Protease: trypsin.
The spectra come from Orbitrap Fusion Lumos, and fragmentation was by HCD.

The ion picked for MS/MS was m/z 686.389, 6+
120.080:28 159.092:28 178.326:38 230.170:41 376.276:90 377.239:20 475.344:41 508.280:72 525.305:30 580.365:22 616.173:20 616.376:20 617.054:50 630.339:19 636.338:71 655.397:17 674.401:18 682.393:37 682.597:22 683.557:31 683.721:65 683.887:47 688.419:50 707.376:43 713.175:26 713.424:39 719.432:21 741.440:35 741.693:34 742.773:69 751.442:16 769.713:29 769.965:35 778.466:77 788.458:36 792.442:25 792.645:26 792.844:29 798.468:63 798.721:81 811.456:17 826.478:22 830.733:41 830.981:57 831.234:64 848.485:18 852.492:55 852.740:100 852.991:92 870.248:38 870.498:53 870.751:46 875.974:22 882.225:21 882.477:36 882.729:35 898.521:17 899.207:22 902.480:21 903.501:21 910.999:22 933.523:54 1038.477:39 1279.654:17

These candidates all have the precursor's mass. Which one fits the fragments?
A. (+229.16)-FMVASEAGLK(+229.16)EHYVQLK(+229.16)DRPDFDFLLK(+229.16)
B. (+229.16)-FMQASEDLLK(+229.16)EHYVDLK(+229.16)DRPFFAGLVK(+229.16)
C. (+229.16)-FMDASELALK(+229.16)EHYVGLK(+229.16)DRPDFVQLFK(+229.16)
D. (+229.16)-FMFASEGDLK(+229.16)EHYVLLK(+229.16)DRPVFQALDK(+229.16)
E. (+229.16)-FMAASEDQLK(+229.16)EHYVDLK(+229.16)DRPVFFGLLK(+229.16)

B; (+229.16)-FMQASEDLLK(+229.16)EHYVDLK(+229.16)DRPFFAGLVK(+229.16).

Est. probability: 99%
Labelled peaks:
  120.08 imm F
  230.17 intact tag
  376.28 y_1
  377.24 b_1
  475.34 y_2
  508.28 b_2
  617.05 y_12+++
  636.34 b_3
  655.40 y_13+++
  683.56 p-NH3^6
  683.72 p-NH3^6 isotope
  683.89 p-NH3^6 2nd isotope
  688.42 y_14+++
  707.38 b_4
  742.77 y_15+++
  788.46 y_16+++
  811.46 b_10++
  875.97 b_11++
  1038.48 b_7
Likely co-fragmented peptide: (+229.16)-TIQFVDWC(+57.02)PTGFK(+229.16) [z=3] - y_3 580.37, b_4 719.43, y_5 778.47, b_6 933.52